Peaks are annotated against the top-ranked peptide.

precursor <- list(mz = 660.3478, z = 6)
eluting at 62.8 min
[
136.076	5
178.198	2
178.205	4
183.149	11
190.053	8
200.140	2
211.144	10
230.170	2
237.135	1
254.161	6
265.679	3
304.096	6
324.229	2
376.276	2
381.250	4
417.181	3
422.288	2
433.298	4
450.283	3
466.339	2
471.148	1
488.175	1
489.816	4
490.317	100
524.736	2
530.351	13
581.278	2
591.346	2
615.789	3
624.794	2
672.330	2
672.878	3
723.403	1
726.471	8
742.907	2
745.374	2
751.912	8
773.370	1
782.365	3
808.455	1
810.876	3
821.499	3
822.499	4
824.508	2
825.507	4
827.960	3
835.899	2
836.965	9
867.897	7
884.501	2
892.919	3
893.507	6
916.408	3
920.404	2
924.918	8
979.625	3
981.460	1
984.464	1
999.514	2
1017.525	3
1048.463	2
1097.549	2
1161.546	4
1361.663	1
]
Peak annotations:
376.28: y1
433.30: y2
530.35: y3
265.68: y3^2
726.47: y5
979.63: y7
490.32: y7^2
591.35: y9^2
672.88: y10^2
723.40: y11^2
751.91: y12^2
808.46: y13^2
836.97: y14^2
893.51: y15^2
190.05: b1
304.10: b2
417.18: b3
920.40: b8
1048.46: b9
524.74: b9^2
1161.55: b10
581.28: b10^2
624.79: b11^2
1361.66: b12
782.37: b14^2
810.88: b15^2
867.90: b16^2
924.92: b17^2
981.46: b18^2
742.91: y12-H2O^2
827.96: y14-H2O^2
884.50: y15-H2O^2
984.46: b9-CH4SO
1097.55: b10-CH4SO
615.79: b11-H2O^2
672.33: b12-H2O^2
916.41: b17-NH3^2
183.15: internal IP-CO
211.14: internal IP
254.16: internal PR
324.23: internal IPL
381.25: internal PLIG
450.28: internal PRPV
136.08: imm(Y)
230.17: tag ion
Top hit: [Acetyl]-M[Oxidation]NLSAAHHQISLSDGNNIPLIGLGTYSDPRPVPGK[TMT6plex] (prob. 99%)
Mods: acetylation on the N-terminus, oxidation on M1 and a TMT 6/10/11-plex tag on K35 | Molecular formula: C170[13C]4H279N48[15N]O54S | Protein: Aldo-keto reductase family 1 member D1 (Akr1d1, Q8VCX1) | Position in protein: 1-35 | Protein's organism: Mus musculus

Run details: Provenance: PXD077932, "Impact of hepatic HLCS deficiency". The origin of the sample is Mus musculus. The sample: run type: fraction series; material: liver; genotype: Hlcs floxed; time: 24 h fasted; tmt mix: eGFP-injected control and iCre-injected Hlcs liver knockout; fraction: 5. The enzyme used for digestion was trypsin. Fragmentation by HCD; spectra measured on Orbitrap Fusion Lumos.